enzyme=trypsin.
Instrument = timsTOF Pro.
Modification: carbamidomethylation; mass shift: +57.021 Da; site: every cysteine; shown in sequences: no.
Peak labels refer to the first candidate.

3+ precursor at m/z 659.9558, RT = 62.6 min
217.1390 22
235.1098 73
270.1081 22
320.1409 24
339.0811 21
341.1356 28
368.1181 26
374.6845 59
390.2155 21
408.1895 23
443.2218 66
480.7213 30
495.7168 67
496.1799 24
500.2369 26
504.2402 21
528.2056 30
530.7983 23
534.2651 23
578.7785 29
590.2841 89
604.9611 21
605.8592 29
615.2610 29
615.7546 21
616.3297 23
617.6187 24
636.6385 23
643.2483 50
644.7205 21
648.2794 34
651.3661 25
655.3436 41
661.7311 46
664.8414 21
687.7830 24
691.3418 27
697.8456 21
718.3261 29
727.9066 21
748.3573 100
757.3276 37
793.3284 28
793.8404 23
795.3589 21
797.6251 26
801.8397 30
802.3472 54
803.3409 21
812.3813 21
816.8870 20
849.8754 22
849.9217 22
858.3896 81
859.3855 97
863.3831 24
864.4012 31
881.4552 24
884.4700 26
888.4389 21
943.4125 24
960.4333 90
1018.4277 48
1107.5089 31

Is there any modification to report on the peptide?
No, there is none to report.

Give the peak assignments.
  235.1098 a2+
  270.1081 int PDG
  368.1181 int DDH
  374.6845 y6++
  443.2218 y3+
  480.7213 y8++
  496.1799 int DDHQ
  590.2841 y4+
  615.7546 b10++
  691.3418 y5+
  748.3573 y6+
  793.3284 y13-NH3++
  801.8397 y13++
  802.3472 y13++ M+1
  849.8754 y14-NH3++
  858.3896 y14++
  863.3831 y7+
  943.4125 y8-NH3+
  960.4333 y8+
  1018.4277 b8+
  1107.5089 y9+

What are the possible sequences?
DFIDDHQFPDGTFHMR
ID confidence: near certain, 99%
Alternatives: none found

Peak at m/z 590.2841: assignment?
m/z 590.2841 = y4+; the last 4 residues (FHMR), charge 1+.

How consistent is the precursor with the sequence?
The mass error is -1.0 ppm, as the calculated m/z is 659.9565.